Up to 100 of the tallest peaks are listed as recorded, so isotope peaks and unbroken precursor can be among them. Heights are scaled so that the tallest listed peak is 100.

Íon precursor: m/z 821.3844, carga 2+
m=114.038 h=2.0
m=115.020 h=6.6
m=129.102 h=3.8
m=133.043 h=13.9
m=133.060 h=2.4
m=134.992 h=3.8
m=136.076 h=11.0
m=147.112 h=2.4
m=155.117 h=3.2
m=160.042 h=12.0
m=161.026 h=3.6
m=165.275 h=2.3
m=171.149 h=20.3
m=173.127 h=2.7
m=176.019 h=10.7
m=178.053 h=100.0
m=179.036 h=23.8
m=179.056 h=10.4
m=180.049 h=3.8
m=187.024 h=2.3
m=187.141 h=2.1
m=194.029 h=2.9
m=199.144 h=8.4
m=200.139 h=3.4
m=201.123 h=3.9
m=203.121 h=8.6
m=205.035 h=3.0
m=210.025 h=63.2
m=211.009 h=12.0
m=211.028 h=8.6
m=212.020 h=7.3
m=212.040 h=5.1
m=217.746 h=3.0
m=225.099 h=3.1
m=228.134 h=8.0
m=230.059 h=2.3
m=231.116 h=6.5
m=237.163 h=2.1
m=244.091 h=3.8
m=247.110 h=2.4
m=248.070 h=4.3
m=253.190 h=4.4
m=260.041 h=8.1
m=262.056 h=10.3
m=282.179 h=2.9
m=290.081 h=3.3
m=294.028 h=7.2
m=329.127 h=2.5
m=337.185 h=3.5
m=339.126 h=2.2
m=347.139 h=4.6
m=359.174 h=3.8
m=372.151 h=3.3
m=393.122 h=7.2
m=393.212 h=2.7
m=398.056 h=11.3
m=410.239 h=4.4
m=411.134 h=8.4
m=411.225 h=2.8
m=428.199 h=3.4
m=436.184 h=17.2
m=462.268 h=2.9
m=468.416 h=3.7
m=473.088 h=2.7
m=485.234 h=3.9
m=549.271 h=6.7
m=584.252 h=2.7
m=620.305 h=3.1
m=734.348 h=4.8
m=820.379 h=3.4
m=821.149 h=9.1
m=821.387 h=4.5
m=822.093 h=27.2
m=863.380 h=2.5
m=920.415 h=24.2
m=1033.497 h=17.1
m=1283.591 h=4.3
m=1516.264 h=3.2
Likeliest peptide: VVC[Carbamidomethyl]SYLGENALC[Carbamidomethyl]EK - 99%
Mass error: +0.3 ppm
Matched intensity: 27%
Bond coverage: 9 of 13
Order not fixed by the main ion series: S4-Y5, G7-E8, C12-E13
Marked peaks: 920.415 -> y8, 171.149 -> a2, 436.184 -> y3, 1033.497 -> y9, 133.043 -> imm C(cam), 136.076 -> imm Y, 199.144 -> b2, 411.134 -> int(C[Carbamidomethyl]SY), 393.122 -> int(C[Carbamidomethyl]SY-H2O), 549.271 -> y4, 734.348 -> y6, 347.139 -> int(VC[Carbamidomethyl]S), 821.387 -> precursor^2, 1283.591 -> y11, 359.174 -> b3, 129.102 -> y1-H2O, 428.199 -> b4-H2O, 372.151 -> int(GENA), 620.305 -> y5, 329.127 -> int(VC[Carbamidomethyl]S-H2O), 147.112 -> y1

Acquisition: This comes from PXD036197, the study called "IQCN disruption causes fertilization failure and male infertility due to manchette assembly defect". Origin (species): Mus musculus. Conditions of this sample: strain: C57BL/6J; material: testis; time: 8 weeks of age; extract: calmodulin immunoprecipitation eluate. The peptides come from proteins digested with trypsin. The instrument was Q Exactive HF. Peaks come from MaxQuant's processed lists, in which most multiply charged fragments are given as 1+.